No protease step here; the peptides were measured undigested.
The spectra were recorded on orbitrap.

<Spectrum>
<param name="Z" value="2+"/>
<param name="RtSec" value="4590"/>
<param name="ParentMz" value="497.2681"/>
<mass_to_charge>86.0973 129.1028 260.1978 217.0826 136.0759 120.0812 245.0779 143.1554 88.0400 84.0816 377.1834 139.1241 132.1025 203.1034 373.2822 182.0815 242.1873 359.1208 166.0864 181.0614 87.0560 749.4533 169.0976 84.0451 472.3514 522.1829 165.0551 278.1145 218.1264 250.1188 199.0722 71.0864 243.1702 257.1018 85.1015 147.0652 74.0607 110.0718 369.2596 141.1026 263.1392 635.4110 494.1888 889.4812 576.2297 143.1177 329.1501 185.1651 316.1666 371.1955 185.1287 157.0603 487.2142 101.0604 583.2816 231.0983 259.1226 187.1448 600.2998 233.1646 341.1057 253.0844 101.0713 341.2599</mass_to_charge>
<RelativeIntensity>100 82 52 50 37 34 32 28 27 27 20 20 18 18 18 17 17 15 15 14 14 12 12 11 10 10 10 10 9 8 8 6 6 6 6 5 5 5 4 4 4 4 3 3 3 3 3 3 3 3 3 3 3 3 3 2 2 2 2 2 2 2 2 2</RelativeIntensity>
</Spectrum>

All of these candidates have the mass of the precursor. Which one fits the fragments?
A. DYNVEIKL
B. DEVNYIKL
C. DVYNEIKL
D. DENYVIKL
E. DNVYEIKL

DENYVIKL, option D.

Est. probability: 99%
Peak annotations: 132.1025 y1 | 260.1978 y2 | 373.2822 y3 | 472.3514 y4 | 635.4110 y5 | 749.4533 y6 | 245.0779 b2 | 359.1208 b3 | 522.1829 b4 | 242.1873 y2-18 | 243.1702 y2-17 | 88.0400 a1 | 217.0826 a2 | 494.1888 a4 | 250.1188 int(NY-28) | 263.1392 int(YV) | 278.1145 int(NY) | 377.1834 int(NYV) | 84.0451 immonium E-18 | 84.0816 immonium K-17 | 86.0973 immonium L/I | 87.0560 immonium N | 136.0759 immonium Y